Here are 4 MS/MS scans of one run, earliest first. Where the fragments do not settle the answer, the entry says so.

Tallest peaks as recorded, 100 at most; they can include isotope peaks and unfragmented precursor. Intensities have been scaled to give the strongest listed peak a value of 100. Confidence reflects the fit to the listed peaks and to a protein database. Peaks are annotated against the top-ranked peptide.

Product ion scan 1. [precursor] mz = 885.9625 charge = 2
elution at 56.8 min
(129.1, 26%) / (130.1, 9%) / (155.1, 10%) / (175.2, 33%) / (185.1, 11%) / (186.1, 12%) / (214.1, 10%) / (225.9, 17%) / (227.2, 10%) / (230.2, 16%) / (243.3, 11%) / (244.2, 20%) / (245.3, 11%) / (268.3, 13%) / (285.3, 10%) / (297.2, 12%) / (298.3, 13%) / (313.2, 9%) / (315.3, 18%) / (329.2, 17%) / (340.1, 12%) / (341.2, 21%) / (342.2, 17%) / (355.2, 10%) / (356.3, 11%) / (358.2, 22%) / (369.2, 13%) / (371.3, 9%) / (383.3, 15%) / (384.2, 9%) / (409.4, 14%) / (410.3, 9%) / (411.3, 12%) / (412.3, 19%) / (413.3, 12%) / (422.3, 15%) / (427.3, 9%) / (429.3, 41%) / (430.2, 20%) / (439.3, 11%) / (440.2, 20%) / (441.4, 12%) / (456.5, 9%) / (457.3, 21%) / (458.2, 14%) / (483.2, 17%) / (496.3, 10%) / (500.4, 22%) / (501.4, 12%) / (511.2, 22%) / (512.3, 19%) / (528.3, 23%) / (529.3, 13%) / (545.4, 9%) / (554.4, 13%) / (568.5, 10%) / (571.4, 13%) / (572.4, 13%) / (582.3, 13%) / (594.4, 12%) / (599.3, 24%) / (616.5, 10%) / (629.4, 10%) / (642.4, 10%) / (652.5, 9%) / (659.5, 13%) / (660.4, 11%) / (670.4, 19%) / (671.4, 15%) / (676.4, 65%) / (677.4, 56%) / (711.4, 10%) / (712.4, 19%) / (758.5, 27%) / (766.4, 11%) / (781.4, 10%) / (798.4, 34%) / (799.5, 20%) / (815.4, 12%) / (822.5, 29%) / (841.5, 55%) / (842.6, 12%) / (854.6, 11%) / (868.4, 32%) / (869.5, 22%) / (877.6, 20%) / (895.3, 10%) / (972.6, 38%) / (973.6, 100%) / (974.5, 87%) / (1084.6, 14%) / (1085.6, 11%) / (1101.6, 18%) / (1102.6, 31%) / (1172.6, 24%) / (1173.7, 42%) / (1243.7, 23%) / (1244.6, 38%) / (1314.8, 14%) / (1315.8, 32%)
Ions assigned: y9 at 973.6, y6 at 676.4, a4 at 429.3, b8 at 798.4, y1 at 175.2, b6 at 599.3, y11 at 1172.6, b5 at 528.3, y12 at 1243.7, b5-NH3 at 511.2, a5 at 500.4, b3 at 358.2, b4 at 457.3, b3-NH3 at 341.2, b4-NH3 at 440.2, b8 isotope at 799.5, b2 at 244.2, b7 at 670.4, y10 at 1101.6, y3 at 409.4, y13 at 1314.8, y10-NH3 at 1084.6, a6 at 571.4, b6-NH3 at 582.3, b3-H2O at 340.1, y10-NH3 isotope at 1085.6, a7 at 642.4, b2-NH3 at 227.2, b8-NH3 at 781.4
Best hit: KDNVAAAQPAQ(+0.98)PGLFSR
Chance of being right: 70%
Other candidates: KDNVAAAQ(+0.98)PAQPGLFSR [15%]; none of these [15%]
Localization is not certain.

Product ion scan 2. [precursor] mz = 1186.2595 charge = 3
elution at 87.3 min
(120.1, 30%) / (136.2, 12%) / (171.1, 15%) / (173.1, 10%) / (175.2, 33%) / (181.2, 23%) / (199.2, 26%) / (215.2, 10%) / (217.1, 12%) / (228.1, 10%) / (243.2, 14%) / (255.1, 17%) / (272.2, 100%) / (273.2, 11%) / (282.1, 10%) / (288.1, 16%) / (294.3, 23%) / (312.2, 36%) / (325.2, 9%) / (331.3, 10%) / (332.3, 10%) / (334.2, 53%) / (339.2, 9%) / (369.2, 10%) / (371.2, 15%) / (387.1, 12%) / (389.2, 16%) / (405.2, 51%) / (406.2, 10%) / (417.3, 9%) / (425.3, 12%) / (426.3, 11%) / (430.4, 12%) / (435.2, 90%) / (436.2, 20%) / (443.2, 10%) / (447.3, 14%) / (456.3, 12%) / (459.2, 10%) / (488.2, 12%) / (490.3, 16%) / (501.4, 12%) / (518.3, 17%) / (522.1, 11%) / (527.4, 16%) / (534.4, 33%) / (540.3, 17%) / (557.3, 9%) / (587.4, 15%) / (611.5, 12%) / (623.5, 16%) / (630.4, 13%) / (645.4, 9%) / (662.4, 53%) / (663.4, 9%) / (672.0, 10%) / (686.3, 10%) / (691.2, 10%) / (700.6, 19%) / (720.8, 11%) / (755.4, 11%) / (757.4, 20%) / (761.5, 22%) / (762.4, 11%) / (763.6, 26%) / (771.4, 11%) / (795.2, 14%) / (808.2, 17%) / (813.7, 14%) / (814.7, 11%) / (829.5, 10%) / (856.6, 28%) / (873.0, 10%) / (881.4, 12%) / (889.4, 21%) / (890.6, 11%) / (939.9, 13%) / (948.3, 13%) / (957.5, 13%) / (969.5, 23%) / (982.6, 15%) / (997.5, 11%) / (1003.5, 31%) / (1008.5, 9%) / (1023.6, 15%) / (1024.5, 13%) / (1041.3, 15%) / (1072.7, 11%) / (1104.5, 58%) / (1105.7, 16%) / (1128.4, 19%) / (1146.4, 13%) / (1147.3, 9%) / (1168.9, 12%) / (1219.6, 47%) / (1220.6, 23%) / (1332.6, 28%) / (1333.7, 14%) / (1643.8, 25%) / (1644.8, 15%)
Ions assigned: y2 at 272.2, y3 at 435.2, y9 at 1104.5, b3 at 334.2, y5 at 662.4, b4 at 405.2, y10 at 1219.6, y4 at 534.4, y1 at 175.2, y8 at 1003.5, Imm-F at 120.1, y11 at 1332.6, b14^2 at 763.6, y14 at 1643.8, y10 isotope at 1220.6, y6 at 761.5, y7 at 889.4, y3 isotope at 436.2, b10 at 1128.4, y2-NH3 at 255.1, b5 at 518.3, y9 isotope at 1105.7, b9-H2O at 1023.6, b9 at 1041.3, y14 isotope at 1644.8, y11 isotope at 1333.7, b4-H2O at 387.1, Imm-Y at 136.2, y6 isotope at 762.4, b4 isotope at 406.2, b8-H2O at 829.5, y15^2 at 873.0, y5 isotope at 663.4
Best hit: ADFAITVEH(+57.02)SPSNVTDATPTLLDTNQVQVYPR
Chance of being right: 70%
Other candidates: none of these [30%]

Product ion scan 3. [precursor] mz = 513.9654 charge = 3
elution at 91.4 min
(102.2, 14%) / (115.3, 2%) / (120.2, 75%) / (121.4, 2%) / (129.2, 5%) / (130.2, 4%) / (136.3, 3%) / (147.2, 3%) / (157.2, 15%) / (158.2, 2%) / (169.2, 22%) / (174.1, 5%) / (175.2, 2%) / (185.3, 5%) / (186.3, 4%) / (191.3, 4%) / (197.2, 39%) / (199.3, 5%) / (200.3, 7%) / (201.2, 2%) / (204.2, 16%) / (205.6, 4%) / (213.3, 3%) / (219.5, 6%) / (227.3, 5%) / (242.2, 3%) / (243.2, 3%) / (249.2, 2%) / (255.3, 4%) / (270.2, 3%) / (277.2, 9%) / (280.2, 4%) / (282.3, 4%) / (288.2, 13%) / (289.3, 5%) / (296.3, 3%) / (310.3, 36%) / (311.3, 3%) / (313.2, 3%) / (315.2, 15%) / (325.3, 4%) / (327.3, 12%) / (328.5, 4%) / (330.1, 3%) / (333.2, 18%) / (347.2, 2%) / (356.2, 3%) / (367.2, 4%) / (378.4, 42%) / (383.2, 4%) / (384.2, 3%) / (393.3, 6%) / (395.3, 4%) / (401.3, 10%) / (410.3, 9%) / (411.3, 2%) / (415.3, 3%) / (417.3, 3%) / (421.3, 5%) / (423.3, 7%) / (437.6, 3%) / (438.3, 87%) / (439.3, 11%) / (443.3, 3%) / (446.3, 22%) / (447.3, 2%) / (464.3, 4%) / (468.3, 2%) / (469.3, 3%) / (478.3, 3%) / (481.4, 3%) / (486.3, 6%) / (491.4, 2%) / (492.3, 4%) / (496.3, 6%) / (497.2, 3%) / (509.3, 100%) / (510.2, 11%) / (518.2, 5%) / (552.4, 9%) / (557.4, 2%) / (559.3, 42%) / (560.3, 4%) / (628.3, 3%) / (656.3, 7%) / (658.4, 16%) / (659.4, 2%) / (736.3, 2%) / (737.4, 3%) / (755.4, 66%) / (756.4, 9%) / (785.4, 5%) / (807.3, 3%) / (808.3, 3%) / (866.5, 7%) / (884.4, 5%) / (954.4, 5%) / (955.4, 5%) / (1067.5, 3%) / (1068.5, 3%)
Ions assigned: b5 at 509.3, b4 at 438.3, Imm-F at 120.2, y7 at 755.4, y7^2 at 378.4, y5 at 559.3, b2 at 197.2, b3 at 310.3, a2 at 169.2, y4 at 446.3, y3 at 333.2, y2 at 204.2, y6 at 658.4, y3-H2O at 315.2, b4 isotope at 439.3, b5 isotope at 510.2, a4 at 410.3, y7 isotope at 756.4, b6 at 656.3, b4-NH3 at 421.3, b7 at 785.4, a3 at 282.3, y5 isotope at 560.3, b5-NH3 at 492.3, y1 at 147.2, y4 isotope at 447.3, y6 isotope at 659.4
Best hit: (+26.02)-LGIQAFEPVLIEGK
Chance of being right: 90%
Other candidates: -

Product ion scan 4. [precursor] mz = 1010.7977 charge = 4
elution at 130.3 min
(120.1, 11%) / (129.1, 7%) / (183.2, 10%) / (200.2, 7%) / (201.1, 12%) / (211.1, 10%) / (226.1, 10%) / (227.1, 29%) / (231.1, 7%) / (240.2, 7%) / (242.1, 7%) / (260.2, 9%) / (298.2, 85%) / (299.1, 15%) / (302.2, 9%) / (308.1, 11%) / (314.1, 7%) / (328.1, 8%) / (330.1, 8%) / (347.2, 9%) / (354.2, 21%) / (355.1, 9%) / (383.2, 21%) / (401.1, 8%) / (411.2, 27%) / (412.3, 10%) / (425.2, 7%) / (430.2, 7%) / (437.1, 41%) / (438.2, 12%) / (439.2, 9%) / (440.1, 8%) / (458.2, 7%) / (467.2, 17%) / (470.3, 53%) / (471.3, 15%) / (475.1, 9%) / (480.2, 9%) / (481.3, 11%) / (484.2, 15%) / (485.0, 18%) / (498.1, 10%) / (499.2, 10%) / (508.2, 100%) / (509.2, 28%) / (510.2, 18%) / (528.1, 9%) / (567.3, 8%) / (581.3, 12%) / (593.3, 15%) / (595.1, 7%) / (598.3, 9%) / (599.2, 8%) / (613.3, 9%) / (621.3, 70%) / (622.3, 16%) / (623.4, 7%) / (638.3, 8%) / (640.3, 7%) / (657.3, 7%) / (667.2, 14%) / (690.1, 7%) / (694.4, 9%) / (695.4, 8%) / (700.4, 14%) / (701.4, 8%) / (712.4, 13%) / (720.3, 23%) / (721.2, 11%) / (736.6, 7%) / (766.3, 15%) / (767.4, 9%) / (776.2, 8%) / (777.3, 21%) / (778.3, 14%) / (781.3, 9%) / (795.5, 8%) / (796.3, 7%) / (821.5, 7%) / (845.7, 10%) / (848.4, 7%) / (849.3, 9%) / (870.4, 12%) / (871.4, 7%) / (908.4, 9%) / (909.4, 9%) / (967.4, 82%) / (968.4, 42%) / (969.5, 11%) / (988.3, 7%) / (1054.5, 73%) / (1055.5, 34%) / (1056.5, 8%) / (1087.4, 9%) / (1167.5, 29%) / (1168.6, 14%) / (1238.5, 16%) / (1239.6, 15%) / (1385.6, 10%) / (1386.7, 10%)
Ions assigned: -
Best hit: no reliable match

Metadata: Organism: Salmonella phage SPN3US. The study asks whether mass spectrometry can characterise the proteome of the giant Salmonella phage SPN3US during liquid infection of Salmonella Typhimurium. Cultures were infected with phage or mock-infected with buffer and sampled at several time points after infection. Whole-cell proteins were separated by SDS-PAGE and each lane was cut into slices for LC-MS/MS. Experimental condition: material: cells; medium: M9CA medium with glucose. enzyme=trypsin. Source instrument: Orbitrap Fusion Lumos. Expect fragment mass errors of up to 0.5 m/z.